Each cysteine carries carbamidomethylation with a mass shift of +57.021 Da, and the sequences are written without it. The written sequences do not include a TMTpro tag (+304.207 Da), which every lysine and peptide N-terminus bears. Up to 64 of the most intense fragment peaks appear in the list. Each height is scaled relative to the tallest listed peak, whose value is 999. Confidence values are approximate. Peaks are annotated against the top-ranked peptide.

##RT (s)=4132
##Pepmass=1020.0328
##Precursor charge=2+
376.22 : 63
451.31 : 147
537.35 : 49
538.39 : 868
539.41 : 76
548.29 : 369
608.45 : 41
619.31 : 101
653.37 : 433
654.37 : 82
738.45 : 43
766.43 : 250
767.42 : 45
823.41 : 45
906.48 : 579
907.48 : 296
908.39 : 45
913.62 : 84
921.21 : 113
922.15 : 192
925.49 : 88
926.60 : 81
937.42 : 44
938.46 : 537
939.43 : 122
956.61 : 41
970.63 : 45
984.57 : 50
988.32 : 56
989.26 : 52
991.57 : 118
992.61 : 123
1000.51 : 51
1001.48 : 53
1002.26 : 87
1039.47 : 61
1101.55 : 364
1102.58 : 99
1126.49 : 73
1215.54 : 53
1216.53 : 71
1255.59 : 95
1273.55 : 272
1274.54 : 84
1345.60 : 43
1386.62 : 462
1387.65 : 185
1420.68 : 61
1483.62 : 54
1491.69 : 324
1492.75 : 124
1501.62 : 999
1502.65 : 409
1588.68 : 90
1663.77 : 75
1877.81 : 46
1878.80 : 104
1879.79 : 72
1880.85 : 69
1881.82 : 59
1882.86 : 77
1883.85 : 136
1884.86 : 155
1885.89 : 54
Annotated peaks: [(451.31, "y1"), (538.39, "y2"), (653.37, "y3"), (913.62, "y5"), (1000.51, "y6"), (1101.55, "y7"), (1216.53, "y8"), (1420.68, "y10"), (1491.69, "y11"), (1663.77, "y13"), (376.22, "b1"), (548.29, "b3"), (619.31, "b4"), (823.41, "b6"), (938.46, "b7"), (1039.47, "b8"), (1126.49, "b9"), (1386.62, "b11"), (1501.62, "b12"), (1588.68, "b13"), (1483.62, "b12-H2O"), (738.45, "a5"), (766.43, "y4 or b5"), (1255.59, "b10-H2O or y9-H2O"), (1273.55, "b10 or y9"), (539.41, "y2 iso1"), (654.37, "y3 iso1"), (939.43, "b7 iso1"), (1102.58, "y7 iso1"), (1387.65, "b11 iso1"), (1492.75, "y11 iso1"), (1502.65, "b12 iso1")]
Possible peptides:
1) AGDAFGDTSFLN[Deamidated]SK - near certain, 99%
Chemical formula: C78[13C]14H141N17[15N]4O30 | Precursor mass error: +0.3 ppm | Cleavages seen: 10 of 13 | From protein: Cdc42 effector protein 4 (CDC42EP4, Q9H3Q1) | Protein's organism: Homo sapiens | Residues whose order the peaks leave open: G2-D3, F5-G6, F10-L11

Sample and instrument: Sample origin: Homo sapiens. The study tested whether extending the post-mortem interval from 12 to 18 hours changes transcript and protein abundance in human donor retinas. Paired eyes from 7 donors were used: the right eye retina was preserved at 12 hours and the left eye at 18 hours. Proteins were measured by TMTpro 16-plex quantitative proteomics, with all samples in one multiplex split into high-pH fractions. The sample: material: retina (macular punch inferior to fovea); mixed in multiplex: post-mortem interval 12 h and 18 h, 7 donors; fraction: high pH fraction 26% acetonitrile. Proteins were subjected to digestion with trypsin. MS instrument: Orbitrap Eclipse | fragmentation: CID. Fragment m/z values are accurate only to about 0.5.